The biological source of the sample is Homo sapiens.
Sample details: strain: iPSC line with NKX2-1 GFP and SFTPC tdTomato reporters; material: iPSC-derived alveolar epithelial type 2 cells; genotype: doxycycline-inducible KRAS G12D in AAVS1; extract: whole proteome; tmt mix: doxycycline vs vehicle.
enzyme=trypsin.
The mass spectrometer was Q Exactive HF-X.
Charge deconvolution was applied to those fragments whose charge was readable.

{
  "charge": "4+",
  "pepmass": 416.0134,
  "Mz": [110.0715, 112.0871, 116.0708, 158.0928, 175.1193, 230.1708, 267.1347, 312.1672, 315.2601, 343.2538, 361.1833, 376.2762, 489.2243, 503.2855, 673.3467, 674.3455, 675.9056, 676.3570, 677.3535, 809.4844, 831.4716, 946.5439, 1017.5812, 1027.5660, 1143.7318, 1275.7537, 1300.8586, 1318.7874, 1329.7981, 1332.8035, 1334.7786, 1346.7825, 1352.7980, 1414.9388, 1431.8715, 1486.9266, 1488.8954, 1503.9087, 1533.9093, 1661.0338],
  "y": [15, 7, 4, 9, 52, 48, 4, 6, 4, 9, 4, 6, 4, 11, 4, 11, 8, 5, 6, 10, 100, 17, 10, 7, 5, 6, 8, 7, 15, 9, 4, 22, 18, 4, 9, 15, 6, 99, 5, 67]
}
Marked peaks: 1661.03 precursor+, 175.12 y1+, 230.17 cleaved tag, 1486.93 b8+, 158.09 y1-NH3+, 343.25 b1+, 1300.86 b6+, 1318.79 y8+, 112.09 immonium R-NH3, 315.26 a1+, 361.18 y3+
Leading candidate: [TMT6plex]-LGK[TMT6plex]K[TMT6plex]GEADR, high, 90%
PTMs: a TMT 6/10/11-plex tag on the N-terminus, a TMT 6/10/11-plex tag on K3 and a TMT 6/10/11-plex tag on K4
Matched intensity: 35%
Bond coverage: 3 of 8
Protein match: GTP-binding protein 4 (GTPBP4, Q9BZE4)
Protein positions: 603-611
Precursor neutral mass: 1660.024 Da
Stretches of unproven order: G2-E6, A7-D8